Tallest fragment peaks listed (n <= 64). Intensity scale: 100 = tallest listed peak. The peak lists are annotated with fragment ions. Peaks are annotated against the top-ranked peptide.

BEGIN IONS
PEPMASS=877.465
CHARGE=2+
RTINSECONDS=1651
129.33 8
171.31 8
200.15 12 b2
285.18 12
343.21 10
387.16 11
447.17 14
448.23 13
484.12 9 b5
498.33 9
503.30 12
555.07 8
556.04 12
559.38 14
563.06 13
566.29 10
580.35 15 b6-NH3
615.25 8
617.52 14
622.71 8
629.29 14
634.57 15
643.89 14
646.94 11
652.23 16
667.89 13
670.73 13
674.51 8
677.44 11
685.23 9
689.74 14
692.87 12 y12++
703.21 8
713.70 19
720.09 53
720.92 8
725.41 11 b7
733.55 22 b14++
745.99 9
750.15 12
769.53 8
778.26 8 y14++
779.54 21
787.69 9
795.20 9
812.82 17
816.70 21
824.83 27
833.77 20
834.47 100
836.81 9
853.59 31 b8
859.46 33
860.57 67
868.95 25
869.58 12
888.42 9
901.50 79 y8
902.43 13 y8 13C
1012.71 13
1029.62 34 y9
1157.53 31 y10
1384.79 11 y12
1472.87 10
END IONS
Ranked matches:
1. AQVANLKQPEAESVNR | probable
Monoisotopic mass: 1752.9119 Da
Explained intensity: 26%
Bonds covered: 7 of 15
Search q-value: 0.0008
Observed mass: 1752.915 Da
Order not fixed by the main ion series: A1-Q2, V3-A4, P9-V14, N15-R16

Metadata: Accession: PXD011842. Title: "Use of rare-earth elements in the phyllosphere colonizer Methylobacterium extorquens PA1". Species: Methylorubrum extorquens PA1. Recorded for this sample: strain: PA1; material: bacterial cells. Proteins were digested with trypsin. Measured on Orbitrap Fusion (HCD). Fragments were measured at unit resolution, so match them within 0.5 m/z.